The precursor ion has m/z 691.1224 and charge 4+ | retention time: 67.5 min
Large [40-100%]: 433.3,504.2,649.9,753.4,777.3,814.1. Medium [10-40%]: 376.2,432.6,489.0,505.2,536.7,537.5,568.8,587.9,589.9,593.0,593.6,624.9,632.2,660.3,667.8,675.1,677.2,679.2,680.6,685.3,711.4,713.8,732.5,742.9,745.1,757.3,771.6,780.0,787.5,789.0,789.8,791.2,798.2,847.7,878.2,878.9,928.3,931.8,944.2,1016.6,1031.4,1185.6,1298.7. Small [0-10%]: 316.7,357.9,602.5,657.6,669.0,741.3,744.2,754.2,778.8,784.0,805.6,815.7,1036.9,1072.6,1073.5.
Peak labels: [(376.2, "y1+"), (433.3, "y2+"), (504.2, "y3+"), (632.2, "y4+"), (316.7, "y4++"), (624.9, "y9++"), (732.5, "y11++"), (789.0, "y12++"), (1185.6, "b9+"), (1298.7, "b10+"), (649.9, "b10++"), (757.3, "b12++"), (814.1, "b13++"), (878.9, "b14++"), (944.2, "b15++"), (505.2, "y3+ isotope")]
Shortlist:
1. (tmt)-QMIGQIDGLISQLEMDQQAGK(tmt): confident, 99%
Monoisotopic mass: 2760.4556 Da; Explained intensity: 44%; Cleavages seen: 10 of 20; Precursor neutral mass: 2760.460 Da; Termini: one end was not made by the enzyme; Order not shown by the fragments: Q1-L9, S11-Q12, D16-Q17

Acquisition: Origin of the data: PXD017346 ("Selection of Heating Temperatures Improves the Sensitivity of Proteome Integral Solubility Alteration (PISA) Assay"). Organism: Homo sapiens. The proteins had been digested by trypsin. Acquisition details: instrument Orbitrap Fusion, fragmentation CID. Low-resolution MS/MS; allow 0.5 m/z on fragment masses.